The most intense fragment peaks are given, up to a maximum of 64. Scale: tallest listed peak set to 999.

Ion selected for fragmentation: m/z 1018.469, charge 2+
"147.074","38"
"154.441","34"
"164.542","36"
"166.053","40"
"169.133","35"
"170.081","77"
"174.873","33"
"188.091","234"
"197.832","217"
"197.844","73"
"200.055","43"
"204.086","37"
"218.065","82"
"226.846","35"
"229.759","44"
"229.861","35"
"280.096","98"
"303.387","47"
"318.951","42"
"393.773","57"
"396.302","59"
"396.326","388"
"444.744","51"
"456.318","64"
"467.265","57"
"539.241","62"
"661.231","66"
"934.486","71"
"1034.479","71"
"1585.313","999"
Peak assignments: {"y1 +M[Oxidation]": 166.053, "y2 +N": 280.096, "b9": 1034.479}
Ranking: {"DSFVNDKLDPIYVSYNM[Oxidation]": "60%"}

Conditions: Origin (species): Schistosoma mansoni. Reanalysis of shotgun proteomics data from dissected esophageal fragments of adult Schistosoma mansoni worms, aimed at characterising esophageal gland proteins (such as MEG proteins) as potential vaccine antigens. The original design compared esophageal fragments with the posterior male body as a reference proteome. Sample details: material: esophageal fragment of adult worm; time: adult, 45 days after mouse infection. Protease: trypsin. MS instrument: Q Exactive HF.